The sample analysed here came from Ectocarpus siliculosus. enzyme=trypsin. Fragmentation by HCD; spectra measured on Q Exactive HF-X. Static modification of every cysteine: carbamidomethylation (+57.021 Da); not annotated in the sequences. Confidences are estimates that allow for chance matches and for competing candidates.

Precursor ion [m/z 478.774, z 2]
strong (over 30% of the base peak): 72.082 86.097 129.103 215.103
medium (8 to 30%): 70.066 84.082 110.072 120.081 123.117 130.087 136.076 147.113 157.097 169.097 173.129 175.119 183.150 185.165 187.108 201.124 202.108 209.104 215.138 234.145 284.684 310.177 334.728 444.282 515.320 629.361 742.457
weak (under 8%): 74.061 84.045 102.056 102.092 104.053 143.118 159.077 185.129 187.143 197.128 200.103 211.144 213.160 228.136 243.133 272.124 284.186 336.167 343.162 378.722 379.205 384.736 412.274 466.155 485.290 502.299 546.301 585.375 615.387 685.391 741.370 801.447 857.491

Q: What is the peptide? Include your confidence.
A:
1. VDLNAPLSK: 99%

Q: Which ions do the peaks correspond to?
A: 70.066 [Imm-P]; 72.082 [Imm-V]; 84.082 [Imm-K-17]; 86.097 [Imm-L/I]; 129.103 [y1-18]; 130.087 [y1-17]; 147.113 [y1]; 169.097 [int. AP]; 173.129 [int. LS-28]; 183.150 [int. PL-28]; 187.108 [a2]; 201.124 [int. LS]; 211.144 [int. PL]; 215.103 [b2]; 228.136 [int. LN]; 234.145 [y2]; 310.177 [b3-18]; 343.162 [int. DLN]; 444.282 [y4]; 515.320 [y5]; 629.361 [y6]

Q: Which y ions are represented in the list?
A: y1, y2, y4, y5 and y6.

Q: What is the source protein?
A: Phosphoglycerate kinase (Esi_0070_0078, D8LS78), residues 29 to 37 (other genes whose proteins hold it: 1).